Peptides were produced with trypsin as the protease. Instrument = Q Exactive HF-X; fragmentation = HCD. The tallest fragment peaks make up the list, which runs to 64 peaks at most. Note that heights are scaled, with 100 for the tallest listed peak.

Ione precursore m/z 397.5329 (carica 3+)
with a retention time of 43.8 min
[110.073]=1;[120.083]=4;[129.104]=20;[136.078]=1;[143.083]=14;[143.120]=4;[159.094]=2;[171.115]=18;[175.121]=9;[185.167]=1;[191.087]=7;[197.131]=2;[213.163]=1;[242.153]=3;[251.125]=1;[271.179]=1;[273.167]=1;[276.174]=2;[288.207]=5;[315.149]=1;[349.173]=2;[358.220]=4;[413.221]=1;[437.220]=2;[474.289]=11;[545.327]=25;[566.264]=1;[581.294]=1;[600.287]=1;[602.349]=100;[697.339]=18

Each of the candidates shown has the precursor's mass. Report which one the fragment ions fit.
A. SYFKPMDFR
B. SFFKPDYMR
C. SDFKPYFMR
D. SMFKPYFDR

Answer D: SMFKPYFDR. Ion matches (b and y): 2 for A, 1 for B, 1 for C and 6 for D.

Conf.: high
Ions assigned: 120.083: imm F, 136.078: imm Y, 175.121: y1, 191.087: a2, 349.173: y5(2+), 413.221: y6(2+), 437.220: y3, 600.287: y4, 697.339: y5